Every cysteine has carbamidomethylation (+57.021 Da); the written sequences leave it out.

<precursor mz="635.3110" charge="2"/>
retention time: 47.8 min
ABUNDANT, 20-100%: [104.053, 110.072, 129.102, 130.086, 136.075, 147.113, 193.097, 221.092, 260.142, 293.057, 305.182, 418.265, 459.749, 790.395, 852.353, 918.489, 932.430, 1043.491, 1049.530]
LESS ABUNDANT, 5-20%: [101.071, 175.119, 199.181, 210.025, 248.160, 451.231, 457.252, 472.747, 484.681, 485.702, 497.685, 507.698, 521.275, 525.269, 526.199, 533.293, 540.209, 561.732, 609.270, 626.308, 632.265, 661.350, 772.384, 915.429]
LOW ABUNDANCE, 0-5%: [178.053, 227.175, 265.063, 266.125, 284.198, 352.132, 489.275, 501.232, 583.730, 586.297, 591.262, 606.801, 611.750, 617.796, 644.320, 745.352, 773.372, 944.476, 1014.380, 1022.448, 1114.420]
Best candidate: GYMKEQDIGTK
Estimated confidence: confident
PTMs: none | Elemental formula: C54H88N14O19S | Monoisotopic mass: 1268.6071 Da | Precursor error: +0.3 ppm | Source protein: Endoribonuclease Arlr (Arlr, Q9VZ49) | Position in protein: 506-516
Assigned peaks: 147.113 y1; 248.160 y2; 305.182 y3; 418.265 y4; 533.293 y5; 661.350 y6; 790.395 y7; 918.489 y8; 459.749 y8++; 1049.530 y9; 525.269 y9++; 606.801 y10++; 221.092 b2; 352.132 b3; 609.270 b5; 852.353 b7; 129.102 y1-H2O; 130.086 y1-NH3; 644.320 y6-NH3; 772.384 y7-H2O; 773.372 y7-NH3; 451.231 y8-NH3++; 591.262 b5-H2O; 193.097 a2; 626.308 precursor-H2O++; 260.142 internal MK; 501.232 internal KEQD; 101.071 Imm-Q; 104.053 Imm-M; 136.075 Imm-Y

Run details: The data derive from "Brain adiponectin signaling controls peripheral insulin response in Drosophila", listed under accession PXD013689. Derived from Drosophila melanogaster. The sample: material: whole larvae lysate; extract: anti-Myc immunoprecipitation. Proteins were subjected to digestion with trypsin. Measured on Q Exactive.